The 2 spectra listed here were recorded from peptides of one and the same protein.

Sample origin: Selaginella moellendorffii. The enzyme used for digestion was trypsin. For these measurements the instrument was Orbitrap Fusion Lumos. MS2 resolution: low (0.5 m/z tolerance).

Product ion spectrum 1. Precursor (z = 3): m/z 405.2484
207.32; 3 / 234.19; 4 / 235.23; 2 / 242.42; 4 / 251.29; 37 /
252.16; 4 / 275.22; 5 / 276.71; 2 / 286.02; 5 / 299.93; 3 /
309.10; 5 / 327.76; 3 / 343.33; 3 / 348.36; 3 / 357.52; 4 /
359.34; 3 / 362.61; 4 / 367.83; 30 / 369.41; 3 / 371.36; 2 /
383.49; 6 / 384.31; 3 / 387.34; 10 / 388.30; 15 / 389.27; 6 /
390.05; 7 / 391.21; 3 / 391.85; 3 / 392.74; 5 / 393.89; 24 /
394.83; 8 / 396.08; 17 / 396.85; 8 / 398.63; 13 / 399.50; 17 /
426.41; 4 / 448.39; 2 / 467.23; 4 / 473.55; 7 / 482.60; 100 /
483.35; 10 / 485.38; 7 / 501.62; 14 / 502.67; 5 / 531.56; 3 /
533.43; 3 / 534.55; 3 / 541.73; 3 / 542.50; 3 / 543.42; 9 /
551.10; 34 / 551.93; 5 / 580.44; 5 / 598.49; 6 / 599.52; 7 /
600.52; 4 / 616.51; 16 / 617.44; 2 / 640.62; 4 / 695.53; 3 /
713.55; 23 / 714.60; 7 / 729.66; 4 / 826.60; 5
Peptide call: LHFSIDLLKK (secure, 99%)
Assigned peaks: y8 2+ 482.60 | b2 251.29 | y9 2+ 551.10 | y9 3+ 367.83 | b6 713.55 | precursor-H2O 3+ 399.50 | y5 616.51 | y3 388.30 | y4 501.62 | b4 485.38 | b6 isotope 714.60 | b5 598.49 | y3 isotope 389.27 | b7 826.60 | y4 isotope 502.67 | y6 729.66 | y3-NH3 371.36 | y5 isotope 617.44

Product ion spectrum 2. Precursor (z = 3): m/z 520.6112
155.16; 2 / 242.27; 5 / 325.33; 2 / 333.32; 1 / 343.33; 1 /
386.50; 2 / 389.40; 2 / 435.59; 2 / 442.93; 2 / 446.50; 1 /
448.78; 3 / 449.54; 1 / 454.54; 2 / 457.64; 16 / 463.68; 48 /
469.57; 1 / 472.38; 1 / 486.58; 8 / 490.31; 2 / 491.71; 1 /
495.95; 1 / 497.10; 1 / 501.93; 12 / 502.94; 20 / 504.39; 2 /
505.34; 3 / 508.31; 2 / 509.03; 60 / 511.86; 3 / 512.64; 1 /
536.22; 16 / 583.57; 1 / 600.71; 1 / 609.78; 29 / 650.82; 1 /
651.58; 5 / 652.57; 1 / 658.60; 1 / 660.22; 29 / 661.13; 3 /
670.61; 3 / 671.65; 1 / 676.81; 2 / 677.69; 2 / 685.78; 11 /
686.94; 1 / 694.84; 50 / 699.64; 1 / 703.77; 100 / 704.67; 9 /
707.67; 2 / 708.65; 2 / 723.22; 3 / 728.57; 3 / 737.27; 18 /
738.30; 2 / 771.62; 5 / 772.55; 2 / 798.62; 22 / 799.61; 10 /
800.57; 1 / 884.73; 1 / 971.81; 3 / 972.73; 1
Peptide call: GPSTFVSLTSHLWK (secure, 99%)
Assigned peaks: y12 2+ 703.77 | y12-H2O 2+ 694.84 | y12-H2O 3+ 463.68 | y10 2+ 609.78 | y11 2+ 660.22 | y9 2+ 536.22 | y13 3+ 501.93 | y8 2+ 486.58 | b3 242.27 | y5 670.61 | y8 971.81 | b5 490.31 | y8 isotope 972.73 | y5 isotope 671.65

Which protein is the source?
BAHD family acyltransferase, clade IV (BAHDd3, D8T6W7).

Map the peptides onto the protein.
LHFSIDLLKK (218-227), GPSTFVSLTSHLWK (240-253).

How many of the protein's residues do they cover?
Together they cover 24 out of 424 residues (6%).